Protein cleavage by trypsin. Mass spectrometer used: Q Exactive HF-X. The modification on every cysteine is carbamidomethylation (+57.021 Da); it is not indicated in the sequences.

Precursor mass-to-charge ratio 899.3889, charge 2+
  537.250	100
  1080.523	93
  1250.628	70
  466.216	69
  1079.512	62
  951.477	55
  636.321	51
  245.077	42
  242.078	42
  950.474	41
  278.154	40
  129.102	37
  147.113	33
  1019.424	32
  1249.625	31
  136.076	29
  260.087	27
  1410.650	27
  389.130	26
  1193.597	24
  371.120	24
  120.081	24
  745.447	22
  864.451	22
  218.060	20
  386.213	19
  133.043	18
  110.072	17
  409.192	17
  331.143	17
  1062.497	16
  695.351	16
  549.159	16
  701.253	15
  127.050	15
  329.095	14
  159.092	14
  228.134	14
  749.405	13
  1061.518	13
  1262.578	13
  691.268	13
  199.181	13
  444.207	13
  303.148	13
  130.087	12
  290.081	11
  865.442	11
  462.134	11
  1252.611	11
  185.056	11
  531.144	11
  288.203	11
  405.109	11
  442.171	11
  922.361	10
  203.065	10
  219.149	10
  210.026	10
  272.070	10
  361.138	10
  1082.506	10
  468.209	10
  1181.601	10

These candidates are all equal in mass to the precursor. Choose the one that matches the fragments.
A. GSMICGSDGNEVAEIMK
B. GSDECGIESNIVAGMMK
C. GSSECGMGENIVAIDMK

Option B, GSDECGIESNIVAGMMK.

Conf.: high, 90%
Fragment annotation: 127.050 (b_2-H2O), 129.102 (y_1-H2O), 130.087 (y_1-NH3), 133.043 (Imm-C(cam)), 147.113 (y_1), 185.056 (internal SD-H2O), 203.065 (internal SD), 218.060 (internal CG), 228.134 (internal NI), 242.078 (b_3-H2O), 245.077 (internal DE), 260.087 (b_3), 272.070 (internal EC-H2O), 278.154 (y_2), 290.081 (internal EC), 331.143 (internal CGI), 371.120 (b_4-H2O), 389.130 (b_4), 405.109 (internal DEC), 409.192 (y_3), 444.207 (internal IESN), 466.216 (y_4), 531.144 (b_5-H2O), 537.250 (y_5), 549.159 (b_5), 636.321 (y_6), 701.253 (b_7-H2O), 749.405 (y_7), 950.474 (y_9), 1061.518 (y_10-H2O), 1062.497 (y_10-NH3), 1079.512 (y_10), 1249.625 (y_12)